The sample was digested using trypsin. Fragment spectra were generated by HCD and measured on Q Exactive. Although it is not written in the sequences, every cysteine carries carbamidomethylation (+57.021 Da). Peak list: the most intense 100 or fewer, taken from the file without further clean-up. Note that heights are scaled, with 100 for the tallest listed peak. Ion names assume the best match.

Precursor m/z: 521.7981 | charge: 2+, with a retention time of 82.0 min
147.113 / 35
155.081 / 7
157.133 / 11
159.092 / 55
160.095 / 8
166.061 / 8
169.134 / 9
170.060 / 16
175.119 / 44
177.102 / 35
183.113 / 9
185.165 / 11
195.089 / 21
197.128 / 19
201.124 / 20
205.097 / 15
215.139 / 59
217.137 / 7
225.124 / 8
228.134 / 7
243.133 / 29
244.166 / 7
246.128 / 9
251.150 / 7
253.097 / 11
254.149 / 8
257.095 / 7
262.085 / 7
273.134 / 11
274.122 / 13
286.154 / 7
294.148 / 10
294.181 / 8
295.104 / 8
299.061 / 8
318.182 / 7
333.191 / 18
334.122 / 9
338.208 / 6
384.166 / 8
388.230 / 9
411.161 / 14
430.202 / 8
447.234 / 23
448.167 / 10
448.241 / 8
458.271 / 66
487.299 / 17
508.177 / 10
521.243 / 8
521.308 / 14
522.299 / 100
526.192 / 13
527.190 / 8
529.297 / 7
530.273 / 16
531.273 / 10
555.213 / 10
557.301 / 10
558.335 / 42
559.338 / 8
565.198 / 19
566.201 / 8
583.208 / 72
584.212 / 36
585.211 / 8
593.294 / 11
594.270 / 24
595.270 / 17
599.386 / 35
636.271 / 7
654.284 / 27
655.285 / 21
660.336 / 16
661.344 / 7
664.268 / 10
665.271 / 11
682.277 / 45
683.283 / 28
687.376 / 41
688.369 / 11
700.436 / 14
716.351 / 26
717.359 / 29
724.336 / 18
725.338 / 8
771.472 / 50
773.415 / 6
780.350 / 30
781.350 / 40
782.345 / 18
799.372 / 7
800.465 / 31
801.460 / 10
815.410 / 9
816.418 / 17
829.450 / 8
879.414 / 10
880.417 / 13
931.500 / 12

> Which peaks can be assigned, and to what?
175.119 -> y(1) +R; 388.230 -> y(3) +NV; 487.299 -> y(4) +V; 558.335 -> y(5) +A; 687.376 -> y(6) +E; 800.465 -> y(7) +L; 243.133 -> b(2) +EL; 225.124 -> b(2)-H2O; 338.208 -> b(3)-H2O; 215.139 -> a(2); 559.338 -> y(5) isotope

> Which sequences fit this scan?
- ELLEAVNVR: almost certain, 99%
Likely co-fragmented peptide: HGTDDGVVWM[Oxidation]NWK (3+, m/z 520.90): 147.113 -> y(1); 195.089 -> b(2); 333.191 -> y(2); 411.161 -> b(4); 447.234 -> y(3); 526.192 -> b(5); 583.208 -> b(6); 594.270 -> y(4); 682.277 -> b(7); 780.350 -> y(5); 781.350 -> b(8); 879.414 -> y(6)